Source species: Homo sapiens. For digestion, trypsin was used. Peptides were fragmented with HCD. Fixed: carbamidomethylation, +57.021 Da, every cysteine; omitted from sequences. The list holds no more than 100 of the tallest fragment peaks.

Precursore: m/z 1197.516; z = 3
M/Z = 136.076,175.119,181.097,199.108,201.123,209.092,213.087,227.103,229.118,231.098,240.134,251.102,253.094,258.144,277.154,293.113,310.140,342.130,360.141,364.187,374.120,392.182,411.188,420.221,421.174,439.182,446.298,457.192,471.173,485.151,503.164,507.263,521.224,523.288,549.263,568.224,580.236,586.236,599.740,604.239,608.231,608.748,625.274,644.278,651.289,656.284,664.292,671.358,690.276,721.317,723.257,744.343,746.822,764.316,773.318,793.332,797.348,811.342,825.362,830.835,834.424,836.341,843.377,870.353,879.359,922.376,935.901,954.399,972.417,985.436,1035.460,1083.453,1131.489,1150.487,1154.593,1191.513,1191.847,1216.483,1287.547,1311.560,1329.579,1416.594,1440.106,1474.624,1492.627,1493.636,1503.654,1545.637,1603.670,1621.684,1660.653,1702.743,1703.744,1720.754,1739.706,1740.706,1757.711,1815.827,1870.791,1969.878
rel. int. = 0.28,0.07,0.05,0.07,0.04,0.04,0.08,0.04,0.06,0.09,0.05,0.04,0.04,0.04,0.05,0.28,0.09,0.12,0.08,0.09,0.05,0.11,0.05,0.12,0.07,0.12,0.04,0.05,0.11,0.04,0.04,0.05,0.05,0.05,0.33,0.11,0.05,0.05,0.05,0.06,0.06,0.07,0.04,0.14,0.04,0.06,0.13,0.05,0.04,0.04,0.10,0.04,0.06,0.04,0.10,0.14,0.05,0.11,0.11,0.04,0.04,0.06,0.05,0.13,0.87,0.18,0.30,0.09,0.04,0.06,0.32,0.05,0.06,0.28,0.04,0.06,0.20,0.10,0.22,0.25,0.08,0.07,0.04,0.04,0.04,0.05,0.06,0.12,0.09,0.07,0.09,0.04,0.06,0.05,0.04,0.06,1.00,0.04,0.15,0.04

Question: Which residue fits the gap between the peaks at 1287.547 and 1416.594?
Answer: Measured gap 129.047 versus residue mass 129.043: a match to glutamate (E).

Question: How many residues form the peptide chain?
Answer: Number of residues: 30.

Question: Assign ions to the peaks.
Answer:
y1+ 175.119
y4+ 420.221
y5+ 549.263
y6+ 664.292
y7+ 793.332
y8+ 922.376
y9+ 1035.460
y10+ 1150.487
y11+ 1287.547
y11++ 644.278
y12+ 1416.594
y13+ 1545.637
y13++ 773.318
y14+ 1660.653
y14++ 830.835
y15+ 1757.711
y15++ 879.359
y16+ 1870.791
y16++ 935.901
y17+ 1969.878
y17++ 985.436
y19++ 1131.489
b2+ 227.103
b4+ 457.192
b5+ 586.236
b7+ 843.377
b8+ 972.417
b10+ 1216.483
b10++ 608.748
b11+ 1329.579
b12+ 1492.627
b12++ 746.822
b13+ 1621.684
b13++ 811.342
b14+ 1720.754
y13-H2O++ 764.316
y15-H2O+ 1739.706
y15-H2O++ 870.353
b2-H2O+ 209.092
b3-H2O+ 310.140
b4-H2O+ 439.182
b5-H2O+ 568.224
b7-H2O+ 825.362
b8-H2O+ 954.399
b9-H2O+ 1083.453
b10-H2O++ 599.740
b11-H2O+ 1311.560
b11-H2O++ 656.284
b12-H2O+ 1474.624
b13-H2O+ 1603.670
b14-H2O+ 1702.743
b15-H2O+ 1815.827
a2+ 199.108
precursor-H2O+++ 1191.513
precursor-NH3+++ 1191.847
int(DI-CO) 201.123
int(PD) 213.087
int(DI) 229.118
int(TE) 231.098
int(EK-H2O) 240.134
int(HD) 253.094
int(EK) 258.144
int(IY) 277.154
int(YE) 293.113
int(PDE) 342.130
int(TEE) 360.141
int(EED) 374.120
int(DIY) 392.182
int(PDEE) 471.173
int(EEED) 503.164
int(EDIY) 521.224
int(PDEEH) 608.231
int(PDEEHD) 723.257
Y immonium 136.076
b12+ isotope 1493.636
b14-H2O+ isotope 1703.744
y15-H2O+ isotope 1740.706

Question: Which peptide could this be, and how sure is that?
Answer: EPTEEKEEEDIYEVLPDEEHDLEEDESGTR, firm